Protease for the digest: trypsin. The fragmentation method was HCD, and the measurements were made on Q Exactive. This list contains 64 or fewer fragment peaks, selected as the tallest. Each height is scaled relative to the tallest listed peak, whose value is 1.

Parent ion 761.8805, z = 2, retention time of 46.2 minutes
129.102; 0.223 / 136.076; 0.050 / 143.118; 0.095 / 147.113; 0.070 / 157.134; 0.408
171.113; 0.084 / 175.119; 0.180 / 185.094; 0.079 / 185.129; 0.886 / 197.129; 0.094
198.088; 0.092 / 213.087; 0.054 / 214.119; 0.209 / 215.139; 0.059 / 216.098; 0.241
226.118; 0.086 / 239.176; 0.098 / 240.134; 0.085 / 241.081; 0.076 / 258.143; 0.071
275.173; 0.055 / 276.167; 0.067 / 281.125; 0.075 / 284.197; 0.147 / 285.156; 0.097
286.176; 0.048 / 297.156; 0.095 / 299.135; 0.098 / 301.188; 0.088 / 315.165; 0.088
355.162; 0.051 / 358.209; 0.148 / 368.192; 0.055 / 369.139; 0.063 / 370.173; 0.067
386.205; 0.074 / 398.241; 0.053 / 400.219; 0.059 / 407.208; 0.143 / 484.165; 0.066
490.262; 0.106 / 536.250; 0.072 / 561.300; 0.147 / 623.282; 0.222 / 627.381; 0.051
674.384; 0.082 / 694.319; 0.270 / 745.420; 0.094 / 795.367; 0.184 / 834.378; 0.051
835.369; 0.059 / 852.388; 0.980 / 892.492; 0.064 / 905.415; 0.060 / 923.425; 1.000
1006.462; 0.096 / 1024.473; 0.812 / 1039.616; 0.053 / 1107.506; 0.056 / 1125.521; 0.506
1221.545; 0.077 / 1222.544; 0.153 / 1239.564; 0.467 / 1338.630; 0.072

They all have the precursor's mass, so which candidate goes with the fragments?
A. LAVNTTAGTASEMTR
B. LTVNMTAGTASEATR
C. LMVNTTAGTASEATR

A
Tally of matched b and y ions: 16 for A, 4 for B and 3 for C.

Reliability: confident, 99%
Labelled peaks:
175.119	y(1) +R
276.167	y(2) +T
407.208	y(3) +M
536.250	y(4) +E
623.282	y(5) +S
694.319	y(6) +A
795.367	y(7) +T
852.388	y(8) +G
923.425	y(9) +A
1024.473	y(10) +T
1125.521	y(11) +T
1239.564	y(12) +N
1338.630	y(13) +V
185.129	b(2) +LA
284.197	b(3) +V
398.241	b(4) +N
834.378	y(8)-H2O
835.369	y(8)-NH3
905.415	y(9)-H2O
1006.462	y(10)-H2O
1107.506	y(11)-H2O
1221.545	y(12)-H2O
1222.544	y(12)-NH3
157.134	a(2)
143.118	internal AV-CO
171.113	internal AV
198.088	internal NT-H2O
214.119	internal VN
216.098	internal NT
285.156	internal AVN
297.156	internal VNT-H2O
315.165	internal VNT
386.205	internal AVNT